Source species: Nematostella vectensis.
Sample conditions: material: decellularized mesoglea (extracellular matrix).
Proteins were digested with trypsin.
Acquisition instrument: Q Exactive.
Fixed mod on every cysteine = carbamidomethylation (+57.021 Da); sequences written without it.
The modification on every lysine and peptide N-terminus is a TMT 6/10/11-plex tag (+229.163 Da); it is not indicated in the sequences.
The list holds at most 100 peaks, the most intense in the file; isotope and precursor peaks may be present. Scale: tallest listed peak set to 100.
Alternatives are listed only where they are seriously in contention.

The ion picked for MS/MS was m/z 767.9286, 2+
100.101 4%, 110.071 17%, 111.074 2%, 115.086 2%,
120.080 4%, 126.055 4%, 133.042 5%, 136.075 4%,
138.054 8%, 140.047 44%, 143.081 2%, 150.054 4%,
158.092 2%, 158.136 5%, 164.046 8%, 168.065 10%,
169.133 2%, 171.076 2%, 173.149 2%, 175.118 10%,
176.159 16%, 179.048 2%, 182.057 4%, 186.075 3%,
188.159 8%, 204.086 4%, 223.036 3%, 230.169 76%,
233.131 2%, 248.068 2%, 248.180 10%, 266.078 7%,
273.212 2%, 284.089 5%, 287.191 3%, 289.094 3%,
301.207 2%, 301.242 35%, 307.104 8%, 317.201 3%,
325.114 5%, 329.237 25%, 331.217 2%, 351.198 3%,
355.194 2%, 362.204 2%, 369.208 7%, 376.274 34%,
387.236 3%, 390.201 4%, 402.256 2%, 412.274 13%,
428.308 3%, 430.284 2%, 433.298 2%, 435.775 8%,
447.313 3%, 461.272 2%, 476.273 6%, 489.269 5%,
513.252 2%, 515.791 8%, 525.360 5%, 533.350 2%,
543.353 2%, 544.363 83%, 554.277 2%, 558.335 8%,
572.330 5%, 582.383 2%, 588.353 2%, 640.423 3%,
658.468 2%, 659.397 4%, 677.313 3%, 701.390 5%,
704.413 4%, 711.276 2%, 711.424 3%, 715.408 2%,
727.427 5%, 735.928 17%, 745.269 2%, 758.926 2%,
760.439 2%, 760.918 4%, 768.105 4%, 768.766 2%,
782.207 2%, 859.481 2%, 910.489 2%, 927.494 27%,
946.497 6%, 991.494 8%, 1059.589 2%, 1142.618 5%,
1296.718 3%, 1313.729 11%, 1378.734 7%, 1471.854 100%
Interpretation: VM(ox)LGETDPAK
Estimated probability: 0.99
Alternative assignments: none in contention
Monoisotopic mass: 1533.8478 Da
Intensity explained: 43%
Cleavages seen: 8 of 9
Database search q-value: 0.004
Protein match: Nucleoside diphosphate kinase (NEMVEDRAFT_v1g169568, A7SE68)
Residues: 89-98
Precursor neutral mass: 1533.843 Da
Residues whose order the peaks leave open: G4-E5
Peak labels: intact tag = 230.169, a_1 = 301.242, b_1 = 329.237, y_1 = 376.274, b_2-CH4SO = 412.274, y_2-NH3 = 430.284, y_2 = 447.313, b_2 = 476.273, b_3-CH4SO = 525.360, y_3 = 544.363, b_4-CH4SO = 582.383, y_4 = 659.397, b_5-CH4SO = 711.424, p-CH4SO^2+ = 735.928, p-H2O^2+ = 758.926, y_5 = 760.439, b_7-CH4SO = 927.494, y_7 = 946.497, b_7 = 991.494, y_8 = 1059.589, y_9-CH4SO = 1142.618